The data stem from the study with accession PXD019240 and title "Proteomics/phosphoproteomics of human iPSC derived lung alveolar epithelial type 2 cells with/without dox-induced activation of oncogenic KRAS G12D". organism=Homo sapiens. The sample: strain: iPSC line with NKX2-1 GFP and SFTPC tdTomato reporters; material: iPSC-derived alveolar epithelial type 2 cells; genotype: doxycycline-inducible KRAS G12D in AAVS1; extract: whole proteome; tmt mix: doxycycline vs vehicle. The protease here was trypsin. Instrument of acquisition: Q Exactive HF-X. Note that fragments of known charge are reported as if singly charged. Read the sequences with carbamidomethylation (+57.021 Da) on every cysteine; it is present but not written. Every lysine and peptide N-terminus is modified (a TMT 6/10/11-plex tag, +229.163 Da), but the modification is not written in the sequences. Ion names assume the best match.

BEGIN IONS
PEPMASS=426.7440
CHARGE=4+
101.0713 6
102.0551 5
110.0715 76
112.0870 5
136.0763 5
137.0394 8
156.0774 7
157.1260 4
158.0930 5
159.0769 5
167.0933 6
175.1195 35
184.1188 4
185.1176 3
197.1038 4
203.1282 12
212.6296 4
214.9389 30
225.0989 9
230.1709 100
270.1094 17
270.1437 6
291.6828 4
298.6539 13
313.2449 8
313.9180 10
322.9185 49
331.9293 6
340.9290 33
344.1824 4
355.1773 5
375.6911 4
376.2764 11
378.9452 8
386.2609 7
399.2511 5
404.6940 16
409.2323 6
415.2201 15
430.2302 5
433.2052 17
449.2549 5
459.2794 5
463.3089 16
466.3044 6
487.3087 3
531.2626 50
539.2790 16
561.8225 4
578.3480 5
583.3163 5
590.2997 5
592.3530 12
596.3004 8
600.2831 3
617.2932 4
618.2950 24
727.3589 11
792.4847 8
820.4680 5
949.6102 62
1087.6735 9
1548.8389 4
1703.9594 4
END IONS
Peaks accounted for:
* 376.2764 = y1 +K
* 463.3089 = y2 +S
* 592.3530 = y3 +E
* 949.6102 = y4 +K
* 449.2549 = y8(3+)
* 531.2626 = b3 +EGD
* 618.2950 = b4 +S
* 466.3044 = y4-H2O(2+)
* 578.3480 = y6-H2O(2+)
* 600.2831 = b4-H2O
* 590.2997 = a4
* 1703.9594 = precursor
* 102.0551 = Imm-E
* 110.0715 = Imm-H
* 230.1709 = tag ion
Ranking:
1) EGDSHKESK (confidence 99%)
Precursor mass error: +0.6 ppm | Protein match: Supervillin (SVIL, O95425) | Position in protein: 984-992 | Observed mass: 1702.947 Da | Residues whose order the peaks leave open: G2-D3